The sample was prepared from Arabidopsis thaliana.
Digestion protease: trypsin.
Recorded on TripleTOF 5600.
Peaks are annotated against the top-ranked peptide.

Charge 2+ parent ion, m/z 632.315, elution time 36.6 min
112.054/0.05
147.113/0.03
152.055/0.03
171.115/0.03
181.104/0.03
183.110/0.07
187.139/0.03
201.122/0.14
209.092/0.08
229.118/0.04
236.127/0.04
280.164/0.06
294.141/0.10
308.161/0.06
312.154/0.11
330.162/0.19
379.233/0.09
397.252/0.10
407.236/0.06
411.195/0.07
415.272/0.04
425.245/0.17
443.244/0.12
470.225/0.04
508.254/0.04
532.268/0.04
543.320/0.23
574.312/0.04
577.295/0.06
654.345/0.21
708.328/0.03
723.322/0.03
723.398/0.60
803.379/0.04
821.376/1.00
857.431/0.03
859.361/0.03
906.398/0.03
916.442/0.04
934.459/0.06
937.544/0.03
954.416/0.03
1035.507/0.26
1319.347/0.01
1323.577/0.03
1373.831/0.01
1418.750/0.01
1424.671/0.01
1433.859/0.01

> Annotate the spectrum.
821.376 y7
723.398 y7-H3PO4
1035.507 y9
543.320 y5
330.162 b3
425.245 b4-H2O
201.122 a2
443.244 b4
312.154 b3-H2O
411.195 y7^2
934.459 y8
229.118 b2
803.379 y7-H2O
916.442 y8-H2O
147.113 y1
937.544 y9-H3PO4

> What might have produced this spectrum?
EVTIPT(+79.97)PVAEK
How sure: secure, 99%
Runners-up: none in contention